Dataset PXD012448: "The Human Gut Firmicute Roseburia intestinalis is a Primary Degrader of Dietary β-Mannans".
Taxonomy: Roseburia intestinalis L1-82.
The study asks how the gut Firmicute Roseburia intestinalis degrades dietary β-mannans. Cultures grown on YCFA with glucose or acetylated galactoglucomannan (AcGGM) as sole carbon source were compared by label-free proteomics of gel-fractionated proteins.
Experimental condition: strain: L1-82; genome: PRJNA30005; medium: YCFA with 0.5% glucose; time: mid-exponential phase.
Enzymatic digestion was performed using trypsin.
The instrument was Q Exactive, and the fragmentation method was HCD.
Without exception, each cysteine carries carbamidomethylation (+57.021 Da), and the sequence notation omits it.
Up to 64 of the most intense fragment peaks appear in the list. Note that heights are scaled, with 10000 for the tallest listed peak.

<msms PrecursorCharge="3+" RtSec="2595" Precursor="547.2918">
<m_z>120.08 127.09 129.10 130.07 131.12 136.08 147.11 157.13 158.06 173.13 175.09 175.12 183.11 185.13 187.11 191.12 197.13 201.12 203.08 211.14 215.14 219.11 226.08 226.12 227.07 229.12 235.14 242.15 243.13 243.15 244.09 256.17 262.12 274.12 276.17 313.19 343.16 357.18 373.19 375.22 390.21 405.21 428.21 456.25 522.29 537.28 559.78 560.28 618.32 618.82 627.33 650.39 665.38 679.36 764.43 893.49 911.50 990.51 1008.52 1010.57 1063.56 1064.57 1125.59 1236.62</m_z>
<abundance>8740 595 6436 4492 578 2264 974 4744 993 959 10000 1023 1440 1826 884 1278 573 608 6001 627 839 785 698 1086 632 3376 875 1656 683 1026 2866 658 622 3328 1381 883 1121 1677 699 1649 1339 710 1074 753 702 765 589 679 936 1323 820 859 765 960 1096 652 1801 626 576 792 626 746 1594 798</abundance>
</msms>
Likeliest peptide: MAAIQDVFNKFKEV (very high)
Formula: C75H118N18O21S | Calculated mass: 1638.8440 Da | Explained intensity: 66%
Ion assignments:
mz,ion
120.08,Imm-F
157.13,internal AI-CO
175.09,a2
185.13,internal AI
203.08,b2
229.12,y2-H2O
242.15,internal IQ
243.15,internal NK
244.09,internal QD
256.17,internal AAI
262.12,internal FN
274.12,b3
276.17,internal KF
313.19,internal AIQ
343.16,internal QDV
357.18,internal IQD
375.22,y3
390.21,internal FNK
405.21,internal FKE
428.21,internal AIQD
456.25,y7²⁺
522.29,y4
537.28,internal FNKF
559.78,b10²⁺
618.32,y10-H2O²⁺
618.82,y10-NH3²⁺
627.33,y10²⁺
650.39,y5
764.43,y6
893.49,y7-H2O
911.50,y7
1010.57,y8
1125.59,y9
1236.62,y10-NH3